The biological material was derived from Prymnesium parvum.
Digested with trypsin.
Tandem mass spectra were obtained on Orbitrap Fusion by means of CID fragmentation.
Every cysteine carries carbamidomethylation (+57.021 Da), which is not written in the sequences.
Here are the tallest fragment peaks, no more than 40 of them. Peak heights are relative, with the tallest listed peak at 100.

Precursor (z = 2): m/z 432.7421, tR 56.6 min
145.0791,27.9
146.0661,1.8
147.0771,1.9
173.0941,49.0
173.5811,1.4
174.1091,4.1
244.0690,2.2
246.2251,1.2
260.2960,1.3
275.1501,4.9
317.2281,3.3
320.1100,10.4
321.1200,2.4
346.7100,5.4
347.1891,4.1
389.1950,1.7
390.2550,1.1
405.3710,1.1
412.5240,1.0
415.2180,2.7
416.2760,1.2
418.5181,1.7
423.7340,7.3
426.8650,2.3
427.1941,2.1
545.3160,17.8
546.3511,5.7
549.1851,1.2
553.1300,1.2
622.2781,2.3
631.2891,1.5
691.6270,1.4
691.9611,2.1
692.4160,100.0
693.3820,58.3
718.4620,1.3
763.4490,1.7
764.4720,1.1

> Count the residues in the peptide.
Length: 8 residues.

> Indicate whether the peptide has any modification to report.
Negative.

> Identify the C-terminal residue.
It is lysine (K).

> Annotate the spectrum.
173.0941: b2
317.2281: y3
346.7100: y6(2+)
415.2180: y4-17
423.7340: p-18(2+)
545.3160: y5
692.4160: y6
763.4490: y7

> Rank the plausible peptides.
TAFIDAVK (95%)

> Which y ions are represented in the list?
y3, y5, y6 and y7.